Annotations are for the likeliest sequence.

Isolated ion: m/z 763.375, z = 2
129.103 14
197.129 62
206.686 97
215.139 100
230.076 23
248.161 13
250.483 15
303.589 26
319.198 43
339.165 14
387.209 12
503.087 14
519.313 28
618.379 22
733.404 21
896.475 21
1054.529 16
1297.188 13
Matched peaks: y2 at 248.161, y3 at 319.198, y5 at 519.313, y6 at 618.379, y7 at 733.404, y8 at 896.475, y10 at 1054.529, y1-H2O at 129.103, b3-H2O at 339.165, a2 at 215.139, int. ND at 230.076
Assignment: ELNDGTYDVSIATK (0.99)
Chemical formula: C65H104N16O26
Calculated monoisotopic mass: 1524.7308 Da
Share of listed intensity explained: 57%
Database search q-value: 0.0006
Protein match: Ferritin-like-encapsulin shell fusion protein (enc, Q8U1L4)
Residues whose order the peaks leave open: E1-D4, G5-T6, S10-I11, T13-K14

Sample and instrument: This sample is of Pyrococcus furiosus origin. Sample conditions: strain: HisOnly; material: His-tag affinity eluate from cell lysate; genotype: plasmid expressing 6xHis-tag only; treatment: pulldown bait: His-tag only (control); time: 12 hours growth; medium: half-strength SME with yeast extract, peptone, pyruvate; setting: 95 °C, anaerobic. Proteins were digested with trypsin. The peptides were measured on Q Exactive HF.